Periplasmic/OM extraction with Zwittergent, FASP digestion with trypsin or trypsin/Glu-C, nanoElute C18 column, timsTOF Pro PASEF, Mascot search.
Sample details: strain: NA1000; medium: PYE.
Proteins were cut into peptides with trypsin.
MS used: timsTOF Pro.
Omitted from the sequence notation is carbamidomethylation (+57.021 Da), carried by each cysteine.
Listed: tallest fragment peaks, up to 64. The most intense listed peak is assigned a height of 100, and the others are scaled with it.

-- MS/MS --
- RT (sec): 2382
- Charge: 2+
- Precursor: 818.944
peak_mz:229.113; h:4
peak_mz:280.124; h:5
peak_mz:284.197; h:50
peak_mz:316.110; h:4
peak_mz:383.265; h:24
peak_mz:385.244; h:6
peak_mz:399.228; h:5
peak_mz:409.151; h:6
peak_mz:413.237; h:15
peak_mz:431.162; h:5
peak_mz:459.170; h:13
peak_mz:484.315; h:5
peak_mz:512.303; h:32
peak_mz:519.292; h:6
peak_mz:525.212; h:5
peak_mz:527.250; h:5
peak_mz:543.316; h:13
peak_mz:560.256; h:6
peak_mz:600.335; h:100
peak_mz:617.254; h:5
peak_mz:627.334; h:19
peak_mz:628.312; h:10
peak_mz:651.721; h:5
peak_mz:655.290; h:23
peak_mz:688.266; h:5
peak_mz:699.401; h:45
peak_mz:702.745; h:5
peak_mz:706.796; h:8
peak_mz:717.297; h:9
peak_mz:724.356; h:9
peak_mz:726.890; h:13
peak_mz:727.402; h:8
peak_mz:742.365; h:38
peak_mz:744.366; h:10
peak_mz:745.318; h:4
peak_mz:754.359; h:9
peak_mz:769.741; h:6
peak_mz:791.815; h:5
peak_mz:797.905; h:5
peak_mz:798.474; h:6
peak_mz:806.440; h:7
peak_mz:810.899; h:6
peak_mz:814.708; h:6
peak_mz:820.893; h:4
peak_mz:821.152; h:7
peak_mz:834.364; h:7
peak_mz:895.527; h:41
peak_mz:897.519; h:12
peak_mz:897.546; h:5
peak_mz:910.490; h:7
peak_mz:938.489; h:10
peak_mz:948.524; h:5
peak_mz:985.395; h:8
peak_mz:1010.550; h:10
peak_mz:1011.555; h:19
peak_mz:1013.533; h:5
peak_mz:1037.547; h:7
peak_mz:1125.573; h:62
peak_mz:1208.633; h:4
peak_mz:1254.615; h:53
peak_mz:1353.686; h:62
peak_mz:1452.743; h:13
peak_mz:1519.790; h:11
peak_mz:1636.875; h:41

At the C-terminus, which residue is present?
The residue is lysine (K).

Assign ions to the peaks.
543.32 y_5+, 600.34 y_6+ +G, 699.40 y_7+ +V, 798.47 y_8+ +V, 895.53 y_9+ +P, 1010.55 y_10+ +D, 1125.57 y_11+ +D, 1254.62 y_12+ +E, 1353.69 y_13+ +V, 1452.74 y_14+ +V, 726.89 y_14++, 284.20 b_3+ +ALV, 383.27 b_4+ +V, 512.30 b_5+ +E, 627.33 b_6+ +D, 742.37 b_7+ +D, 938.49 b_9+ +PV, 1037.55 b_10+ +V, 724.36 b_7-H2O+, 484.32 a_5+, 910.49 a_9+, 1636.88 parent+, 459.17 internal VEDD

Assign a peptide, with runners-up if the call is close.
ALVVEDDPVVGPDLAK
Chance of being right: 99%
Close rivals: nothing close

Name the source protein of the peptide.
Two-component response regulator (CCNA_01362, A0A0H3C740), residues 4 to 19.

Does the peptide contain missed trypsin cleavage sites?
It has none.